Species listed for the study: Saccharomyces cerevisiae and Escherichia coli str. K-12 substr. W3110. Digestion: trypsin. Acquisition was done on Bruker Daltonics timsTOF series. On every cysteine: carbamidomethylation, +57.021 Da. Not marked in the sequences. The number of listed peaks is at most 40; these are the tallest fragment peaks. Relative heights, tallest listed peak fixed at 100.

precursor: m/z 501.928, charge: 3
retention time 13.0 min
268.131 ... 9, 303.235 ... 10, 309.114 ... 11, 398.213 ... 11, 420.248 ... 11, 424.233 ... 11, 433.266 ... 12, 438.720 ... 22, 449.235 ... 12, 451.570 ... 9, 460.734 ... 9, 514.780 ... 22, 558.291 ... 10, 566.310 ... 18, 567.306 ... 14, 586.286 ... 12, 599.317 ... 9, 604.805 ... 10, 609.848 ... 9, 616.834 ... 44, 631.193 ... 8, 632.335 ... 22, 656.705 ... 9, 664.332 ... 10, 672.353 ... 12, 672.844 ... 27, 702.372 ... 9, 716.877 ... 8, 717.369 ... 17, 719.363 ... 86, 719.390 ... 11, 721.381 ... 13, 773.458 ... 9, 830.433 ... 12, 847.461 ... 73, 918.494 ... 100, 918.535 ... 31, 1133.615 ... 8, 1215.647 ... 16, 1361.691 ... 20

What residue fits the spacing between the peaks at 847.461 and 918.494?
The gap amounts to 71.033; the matching residue is alanine (A) at residue mass 71.037.

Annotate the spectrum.
424.233 (y_7++); 558.291 (a_6); 566.310 (y_10++); 586.286 (b_6); 616.834 (y_11++); 632.335 (y_5); 672.353 (y_12-H2O++); 672.844 (y_12-NH3++); 716.877 (y_13++); 719.363 (y_6); 830.433 (y_7-NH3); 847.461 (y_7); 918.494 (y_8); 1215.647 (y_11-NH3); 1361.691 (y_12)

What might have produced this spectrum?
AAETNVAKSEAEKR (0.99)